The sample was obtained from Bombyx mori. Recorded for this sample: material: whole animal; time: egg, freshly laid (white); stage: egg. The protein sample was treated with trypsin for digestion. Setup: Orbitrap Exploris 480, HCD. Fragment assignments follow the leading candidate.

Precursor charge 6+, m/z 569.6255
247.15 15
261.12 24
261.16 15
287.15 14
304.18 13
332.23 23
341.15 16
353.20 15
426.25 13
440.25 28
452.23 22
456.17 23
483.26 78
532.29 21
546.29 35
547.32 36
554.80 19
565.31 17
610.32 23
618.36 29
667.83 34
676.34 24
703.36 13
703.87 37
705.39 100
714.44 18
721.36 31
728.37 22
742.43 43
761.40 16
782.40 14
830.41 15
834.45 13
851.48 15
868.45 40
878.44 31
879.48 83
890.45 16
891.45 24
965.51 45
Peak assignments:
mz,ion
332.23,y(2) +K[Carbamidomethyl]K
547.32,y(4) +SQ
618.36,y(5) +A
705.39,y(6) +S
353.20,y(6) 2+
868.45,y(7) +Y
965.51,y(8) +P
483.26,y(8) 2+
304.18,b(2) +FR
532.29,b(4) +VE
742.43,b(6) +PL
879.48,b(7) +H
440.25,b(7) 2+
546.29,b(9) 2+ +PD
610.32,b(10) 2+ +Q
667.83,b(11) 2+ +D
287.15,b(2)-NH3
830.41,b(14)-NH3 2+
261.12,internal-PY
341.15,internal-PDQ
456.17,internal-PDQD
Proposed sequence: FRVEPLHPDQDQTLVHYSVWPYSASQK[Carbamidomethyl]K
Chance of being right: 0.35
Also possible: none in contention